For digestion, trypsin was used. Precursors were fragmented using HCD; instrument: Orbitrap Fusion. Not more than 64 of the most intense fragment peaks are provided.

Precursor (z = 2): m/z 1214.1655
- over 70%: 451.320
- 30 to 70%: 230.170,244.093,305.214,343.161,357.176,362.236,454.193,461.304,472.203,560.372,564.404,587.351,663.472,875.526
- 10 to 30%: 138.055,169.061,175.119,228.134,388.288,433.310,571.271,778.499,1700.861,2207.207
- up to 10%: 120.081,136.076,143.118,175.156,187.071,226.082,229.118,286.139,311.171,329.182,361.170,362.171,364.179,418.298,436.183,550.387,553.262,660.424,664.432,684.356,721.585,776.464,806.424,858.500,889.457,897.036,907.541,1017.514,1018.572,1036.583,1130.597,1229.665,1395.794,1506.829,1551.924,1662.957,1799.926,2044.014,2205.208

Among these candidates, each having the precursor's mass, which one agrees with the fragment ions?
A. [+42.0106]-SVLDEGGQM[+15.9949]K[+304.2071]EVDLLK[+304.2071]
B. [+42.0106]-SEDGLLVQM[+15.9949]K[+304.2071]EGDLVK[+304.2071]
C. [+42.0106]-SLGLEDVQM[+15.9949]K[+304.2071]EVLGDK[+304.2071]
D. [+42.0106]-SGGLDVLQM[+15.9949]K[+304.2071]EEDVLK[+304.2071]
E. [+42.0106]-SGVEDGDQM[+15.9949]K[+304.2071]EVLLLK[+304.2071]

D.

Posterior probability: 0.99
Ion assignments: b2-H2O+ 169.061; b2+ 187.071; b3-H2O+ 226.082; int(GGL) 228.134; int(LD) 229.118; b3+ 244.093; int(GLD) 286.139; cleaved tag 305.214; a4+ 329.182; int(GGLD) 343.161; b4+ 357.176; y1-H2O+ 433.310; y1+ 451.320; b5-H2O+ 454.193; b5+ 472.203; b6-H2O+ 553.262; y2+ 564.404; b6+ 571.271; y3+ 663.472; b7+ 684.356; y4+ 778.499; int(K[+304.2071]EED) 806.424; y5+ 907.541; y6-H2O+ 1018.572; y6+ 1036.583; y8-CH4SO+ 1551.924; b13-CH4SO+ 1700.861; b14-CH4SO+ 1799.926